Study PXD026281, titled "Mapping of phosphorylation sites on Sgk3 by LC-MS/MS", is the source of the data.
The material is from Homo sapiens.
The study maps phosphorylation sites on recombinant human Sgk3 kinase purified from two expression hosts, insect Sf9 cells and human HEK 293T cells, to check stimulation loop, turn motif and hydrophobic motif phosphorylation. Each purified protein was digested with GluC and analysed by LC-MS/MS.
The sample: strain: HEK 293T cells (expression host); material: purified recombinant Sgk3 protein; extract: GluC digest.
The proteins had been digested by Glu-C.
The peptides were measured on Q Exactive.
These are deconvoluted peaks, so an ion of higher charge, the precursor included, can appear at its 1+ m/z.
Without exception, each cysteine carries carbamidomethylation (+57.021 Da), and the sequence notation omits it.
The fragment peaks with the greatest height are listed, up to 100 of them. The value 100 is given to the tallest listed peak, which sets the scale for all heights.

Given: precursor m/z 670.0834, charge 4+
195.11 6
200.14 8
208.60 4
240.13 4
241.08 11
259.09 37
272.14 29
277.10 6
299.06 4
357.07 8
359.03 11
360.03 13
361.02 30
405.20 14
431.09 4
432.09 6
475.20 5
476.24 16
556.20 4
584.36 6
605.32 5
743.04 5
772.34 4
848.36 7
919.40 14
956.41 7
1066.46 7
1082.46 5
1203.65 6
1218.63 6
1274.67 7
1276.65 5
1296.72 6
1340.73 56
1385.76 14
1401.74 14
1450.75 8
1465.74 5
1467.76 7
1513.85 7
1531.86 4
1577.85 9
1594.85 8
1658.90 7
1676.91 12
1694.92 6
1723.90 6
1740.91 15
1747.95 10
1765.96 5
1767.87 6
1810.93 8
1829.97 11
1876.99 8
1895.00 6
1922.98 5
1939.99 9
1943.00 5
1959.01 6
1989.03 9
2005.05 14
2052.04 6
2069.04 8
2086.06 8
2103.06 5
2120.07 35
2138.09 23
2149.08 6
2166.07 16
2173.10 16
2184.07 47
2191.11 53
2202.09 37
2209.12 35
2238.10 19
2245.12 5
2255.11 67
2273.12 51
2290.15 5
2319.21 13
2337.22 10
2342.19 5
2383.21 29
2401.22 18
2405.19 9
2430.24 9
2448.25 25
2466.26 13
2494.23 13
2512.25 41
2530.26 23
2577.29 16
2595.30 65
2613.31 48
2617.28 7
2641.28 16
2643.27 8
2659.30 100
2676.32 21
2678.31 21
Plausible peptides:
1. RDRRIYANM[+31.9898]FKKFAEQDAKEE (unlikely)
Neutral mass: 2676.304 Da
Ions assigned:
277.10: y2
405.20: y3
476.24: y4
848.36: y7
919.40: y8
1066.46: y9
272.14: b2
1829.97: b14
1959.01: b15
2202.09: b17
2273.12: b18
2401.22: b19
2530.26: b20
259.09: y2-H2O
1465.74: b11-H2O
1740.91: b13-H2O
2069.04: b16-H2O
2184.07: b17-H2O
2255.11: b18-H2O
2383.21: b19-H2O
2512.25: b20-H2O
2245.12: a18